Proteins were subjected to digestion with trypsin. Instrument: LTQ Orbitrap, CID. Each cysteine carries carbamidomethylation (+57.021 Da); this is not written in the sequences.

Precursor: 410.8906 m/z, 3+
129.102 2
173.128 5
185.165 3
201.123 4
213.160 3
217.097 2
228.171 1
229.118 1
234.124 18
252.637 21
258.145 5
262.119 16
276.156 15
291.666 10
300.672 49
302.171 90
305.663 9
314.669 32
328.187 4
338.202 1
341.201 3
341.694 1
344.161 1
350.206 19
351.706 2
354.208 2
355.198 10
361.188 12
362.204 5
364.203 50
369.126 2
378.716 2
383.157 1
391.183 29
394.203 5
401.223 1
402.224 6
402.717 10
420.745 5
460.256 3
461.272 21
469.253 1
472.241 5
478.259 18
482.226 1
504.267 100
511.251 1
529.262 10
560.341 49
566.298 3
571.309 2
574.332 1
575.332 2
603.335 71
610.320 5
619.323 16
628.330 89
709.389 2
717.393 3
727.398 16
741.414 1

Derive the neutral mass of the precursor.
Applying (m/z − 1.00728) × 3 yields 1229.650 Da.

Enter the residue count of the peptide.
11 residues long.

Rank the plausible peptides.
VKEDGVVIDEK - 0.99

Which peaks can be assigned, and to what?
y1-18: 129.10
internal VI-28: 185.17
internal ID-28: 201.12
internal VI: 213.16
b2: 228.17
internal ID: 229.12
y4^2+: 252.64
y2-18: 258.15
y2: 276.16
y5^2+: 302.17
b6-18^2+: 305.66
b6^2+: 314.67
internal VID: 328.19
y6^2+: 351.71
b7-18^2+: 355.20
b7^2+: 364.20
y3: 391.18
b8^2+: 420.75
b9-18^2+: 469.25
b4: 472.24
b9^2+: 478.26
y4: 504.27
b5-18: 511.25
b5: 529.26
y10^2+: 566.30
y5: 603.34
b6-18: 610.32
b6: 628.33
b7-18: 709.39
b7: 727.40
y7-18: 741.41

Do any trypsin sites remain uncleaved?
The missed-cleavage count is 1, with no cut after K2.

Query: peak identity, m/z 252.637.
m/z 252.637 is labelled y4^2+, which refers to the last 4 residues (IDEK), charge 2+.

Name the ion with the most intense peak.
m/z 504.267 is labelled y4, which refers to the last 4 residues (IDEK), charge 1+.

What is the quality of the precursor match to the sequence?
Calculated m/z 410.8907 implies an error of -0.3 ppm.